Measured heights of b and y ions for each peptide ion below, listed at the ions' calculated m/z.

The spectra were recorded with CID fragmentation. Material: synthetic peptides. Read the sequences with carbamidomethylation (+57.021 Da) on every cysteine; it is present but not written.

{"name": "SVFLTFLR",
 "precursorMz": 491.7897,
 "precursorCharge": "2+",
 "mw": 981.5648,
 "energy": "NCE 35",
 "peaks": {"175.119": [0.02, "y1"], "187.108": [0.20, "b2"], "288.203": [0.04, "y2"], "334.176": [0.14, "b3"], "398.739": [0.33, "y6++"], "435.271": [0.18, "y3"], "447.260": [0.16, "b4"], "448.274": [0.04, "y7++"], "536.319": [0.36, "y4"], "548.308": [0.09, "b5"], "649.403": [0.20, "y5"], "695.376": [0.02, "b6"], "796.472": [1.00, "y6"], "808.460": [0.03, "b7"]}}

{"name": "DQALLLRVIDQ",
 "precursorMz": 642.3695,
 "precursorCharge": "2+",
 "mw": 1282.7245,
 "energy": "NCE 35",
 "peaks": {"244.093": [0.08, "b2"], "262.103": [0.19, "y2"], "315.130": [0.11, "b3"], "315.682": [0.02, "y5++"], "375.187": [0.07, "y3"], "405.745": [0.02, "b7++"], "428.214": [0.13, "b4"], "428.766": [0.02, "y7++"], "455.279": [0.10, "b8++"], "474.256": [0.10, "y4"], "511.821": [0.20, "b9++"], "520.827": [0.04, "y9++"], "541.298": [0.17, "b5"], "569.335": [0.41, "b10++"], "584.856": [0.10, "y10++"], "630.357": [0.18, "y5"], "654.382": [0.10, "b6"], "743.441": [0.21, "y6"], "810.483": [0.22, "b7"], "856.525": [0.20, "y7"], "909.552": [0.35, "b8"], "969.609": [0.07, "y8"], "1022.636": [1.00, "b9"], "1040.646": [0.08, "y9"], "1137.663": [0.22, "b10"]}}

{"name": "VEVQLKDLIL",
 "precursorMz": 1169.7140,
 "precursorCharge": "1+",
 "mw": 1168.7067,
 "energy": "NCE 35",
 "peaks": {"456.245": [0.02, "b4"], "569.329": [0.12, "b5"], "601.392": [0.03, "y5"], "697.424": [0.09, "b6"], "714.476": [0.04, "y6"], "812.451": [0.13, "b7"], "925.535": [0.35, "b8"], "941.603": [0.04, "y8"], "1038.619": [1.00, "b9"]}}

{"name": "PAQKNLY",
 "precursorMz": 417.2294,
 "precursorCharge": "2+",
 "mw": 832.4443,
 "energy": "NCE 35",
 "peaks": {"169.097": [0.34, "b2"], "182.081": [0.93, "y1"], "213.129": [0.03, "b4++"], "269.155": [0.05, "y4++"], "270.150": [0.08, "b5++"], "295.165": [0.28, "y2"], "297.156": [0.33, "b3"], "326.692": [0.71, "b6++"], "333.184": [0.02, "y5++"], "368.703": [0.06, "y6++"], "409.208": [1.00, "y3"], "425.251": [0.11, "b4"], "537.303": [0.30, "y4"], "539.294": [0.21, "b5"], "652.378": [0.93, "b6"], "665.362": [0.84, "y5"], "736.399": [0.40, "y6"]}}

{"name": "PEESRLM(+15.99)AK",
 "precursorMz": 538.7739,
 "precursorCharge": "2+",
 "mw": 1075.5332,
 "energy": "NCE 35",
 "peaks": {"218.150": [0.17, "y2"], "227.103": [0.67, "b2"], "356.145": [0.50, "b3"], "425.726": [1.00, "y7++"], "430.203": [0.33, "b7++"], "465.721": [0.50, "b8++"], "478.269": [0.17, "y4"], "490.247": [0.50, "y8++"], "599.278": [0.33, "b5"], "712.362": [0.17, "b6"], "721.403": [1.00, "y6"], "850.445": [1.00, "y7"], "859.398": [0.33, "b7"], "930.435": [0.50, "b8"], "979.488": [0.33, "y8"]}}

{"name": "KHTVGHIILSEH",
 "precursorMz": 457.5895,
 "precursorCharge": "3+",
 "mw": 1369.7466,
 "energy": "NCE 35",
 "peaks": {"156.077": [0.08, "y1"], "266.161": [0.04, "b2"], "285.119": [0.02, "y2"], "299.663": [0.01, "y5++"], "330.682": [0.09, "b6++"], "356.205": [0.06, "y6++"], "372.151": [0.07, "y3"], "387.224": [0.28, "b7++"], "424.735": [0.02, "y7++"], "443.767": [0.14, "b8++"], "485.235": [0.20, "y4"], "500.309": [0.04, "b9++"], "502.780": [0.04, "y9++"], "543.825": [0.01, "b10++"], "553.304": [0.21, "y10++"], "598.320": [0.35, "y5"], "608.346": [0.07, "b11++"], "621.833": [1.00, "y11++"], "660.358": [0.06, "b6"], "711.404": [0.08, "y6"], "905.484": [0.02, "y8"], "1004.552": [0.02, "y9"]}}

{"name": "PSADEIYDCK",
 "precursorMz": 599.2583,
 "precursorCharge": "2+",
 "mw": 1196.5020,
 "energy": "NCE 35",
 "peaks": {"185.092": [0.05, "b2"], "256.129": [0.05, "b3"], "307.143": [0.71, "y2"], "371.156": [0.31, "b4"], "422.170": [0.16, "y3"], "471.697": [0.02, "y7++"], "500.199": [0.19, "b5"], "507.216": [0.02, "y8++"], "550.732": [0.10, "y9++"], "585.234": [0.51, "y4"], "613.283": [0.15, "b6"], "698.318": [0.35, "y5"], "776.346": [0.14, "b7"], "827.360": [0.36, "y6"], "891.373": [1.00, "b8"], "942.387": [0.26, "y7"], "1013.424": [0.49, "y8"], "1051.404": [0.05, "b9"], "1100.456": [0.36, "y9"]}}

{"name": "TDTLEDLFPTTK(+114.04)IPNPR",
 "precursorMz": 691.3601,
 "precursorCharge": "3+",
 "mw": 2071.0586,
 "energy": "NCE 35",
 "peaks": {"217.082": [0.05, "b2"], "242.137": [0.02, "y4++"], "272.172": [0.04, "y2"], "298.679": [0.02, "y5++"], "318.130": [0.05, "b3"], "386.215": [0.03, "y3"], "419.748": [0.06, "y6++"], "431.214": [0.06, "b4"], "470.272": [0.13, "y7++"], "483.267": [0.65, "y4"], "520.796": [0.04, "y8++"], "560.256": [0.21, "b5"], "569.322": [1.00, "y9++"], "596.352": [0.17, "y5"], "642.857": [0.57, "y10++"], "675.283": [0.18, "b6"], "699.399": [0.03, "y11++"], "738.864": [0.06, "b12++"], "756.912": [0.33, "y12++"], "788.367": [0.12, "b7"], "795.406": [0.12, "b13++"], "821.433": [0.40, "y13++"], "838.489": [0.09, "y6"], "843.933": [0.12, "b14++"], "877.975": [0.33, "y14++"], "900.954": [0.05, "b15++"], "928.499": [0.67, "y15++"], "935.436": [0.23, "b8"], "939.537": [0.05, "y7"], "949.481": [0.06, "b16++"], "986.013": [0.04, "y16++"], "1032.488": [0.03, "b9"], "1040.585": [0.02, "y8"], "1133.536": [0.02, "b10"], "1137.637": [0.08, "y9"], "1234.584": [0.02, "b11"], "1284.706": [0.01, "y10"]}}

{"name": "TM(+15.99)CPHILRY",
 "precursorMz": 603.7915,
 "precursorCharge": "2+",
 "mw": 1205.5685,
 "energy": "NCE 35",
 "peaks": {"182.081": [0.03, "y1"], "249.090": [0.18, "b2"], "282.679": [0.02, "y4++"], "338.182": [0.25, "y2"], "351.208": [0.25, "y5++"], "378.662": [0.02, "b6++"], "399.735": [0.07, "y6++"], "409.121": [0.17, "b3"], "435.204": [0.02, "b7++"], "451.266": [0.42, "y3"], "479.750": [0.38, "y7++"], "506.174": [0.03, "b4"], "513.255": [1.00, "b8++"], "553.268": [0.18, "y8++"], "564.350": [0.25, "y4"], "643.233": [0.13, "b5"], "701.409": [0.10, "y5"], "756.317": [0.23, "b6"], "798.462": [0.87, "y6"], "869.401": [0.17, "b7"], "958.493": [0.47, "y7"], "1025.502": [0.03, "b8"]}}

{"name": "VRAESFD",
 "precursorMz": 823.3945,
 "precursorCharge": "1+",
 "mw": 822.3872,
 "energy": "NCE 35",
 "peaks": {"256.177": [0.13, "b2"], "281.113": [0.03, "y2"], "327.214": [0.04, "b3"], "368.145": [0.02, "y3"], "456.257": [0.48, "b4"], "497.188": [0.02, "y4"], "543.289": [0.21, "b5"], "568.225": [0.06, "y5"], "690.357": [1.00, "b6"], "724.326": [0.06, "y6"]}}

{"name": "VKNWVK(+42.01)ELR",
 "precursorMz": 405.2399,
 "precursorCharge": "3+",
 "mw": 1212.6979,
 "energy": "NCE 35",
 "peaks": {"175.119": [0.04, "y1"], "228.171": [0.06, "b2"], "264.650": [0.03, "b4++"], "288.203": [0.17, "y2"], "294.179": [0.44, "y4++"], "314.184": [0.28, "b5++"], "342.214": [0.03, "b3"], "343.713": [0.13, "y5++"], "399.237": [0.15, "b6++"], "417.246": [0.49, "y3"], "436.753": [0.04, "y6++"], "463.758": [0.06, "b7++"], "493.775": [0.18, "y7++"], "520.300": [0.01, "b8++"], "528.293": [0.14, "b4"], "557.822": [0.87, "y8++"], "587.351": [1.00, "y4"], "627.361": [0.12, "b5"], "686.420": [0.06, "y5"]}}

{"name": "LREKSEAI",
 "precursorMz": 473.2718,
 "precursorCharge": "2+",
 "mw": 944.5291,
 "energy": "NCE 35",
 "peaks": {"203.139": [0.13, "y2"], "264.169": [0.01, "b4++"], "270.192": [0.13, "b2"], "307.685": [0.07, "b5++"], "332.182": [0.04, "y3"], "372.206": [0.18, "b6++"], "399.235": [0.16, "b3"], "407.725": [1.00, "b7++"], "416.730": [0.84, "y7++"], "419.214": [0.04, "y4"], "527.330": [0.32, "b4"], "547.309": [0.04, "y5"], "614.362": [0.07, "b5"], "676.351": [0.05, "y6"], "743.405": [0.27, "b6"], "814.442": [0.10, "b7"], "832.452": [0.05, "y7"]}}

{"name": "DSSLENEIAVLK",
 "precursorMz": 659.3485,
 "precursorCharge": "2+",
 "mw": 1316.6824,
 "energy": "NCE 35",
 "peaks": {"203.066": [0.02, "b2"], "260.197": [0.44, "y2"], "290.098": [0.08, "b3"], "336.718": [0.02, "y6++"], "359.265": [0.32, "y3"], "403.182": [0.11, "b4"], "430.302": [0.44, "y4"], "458.261": [0.03, "y8++"], "514.803": [0.24, "y9++"], "532.225": [0.31, "b5"], "543.386": [0.32, "y5"], "558.319": [0.74, "y10++"], "601.835": [0.23, "y11++"], "646.268": [0.26, "b6"], "672.429": [0.19, "y6"], "775.310": [0.24, "b7"], "786.472": [0.74, "y7"], "888.395": [0.27, "b8"], "915.515": [1.00, "y8"], "959.432": [0.18, "b9"], "1028.599": [0.27, "y9"], "1058.500": [0.51, "b10"], "1115.631": [0.15, "y10"], "1171.584": [0.33, "b11"]}}

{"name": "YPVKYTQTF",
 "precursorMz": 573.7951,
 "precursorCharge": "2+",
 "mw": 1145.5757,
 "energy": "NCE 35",
 "peaks": {"166.086": [0.10, "y1"], "244.647": [0.02, "b4++"], "261.123": [0.04, "b2"], "267.134": [0.07, "y2"], "360.192": [0.04, "b3"], "376.703": [0.01, "b6++"], "395.193": [0.01, "y3"], "440.732": [0.02, "b7++"], "443.737": [0.01, "y7++"], "488.287": [0.02, "b4"], "491.256": [1.00, "b8++"], "492.263": [0.20, "y8++"], "496.240": [0.01, "y4"], "651.350": [0.01, "b5"], "659.304": [0.02, "y5"], "752.398": [0.03, "b6"], "787.398": [0.05, "y6"], "880.456": [0.11, "b7"], "886.467": [0.08, "y7"], "981.504": [0.57, "b8"], "983.520": [0.04, "y8"]}}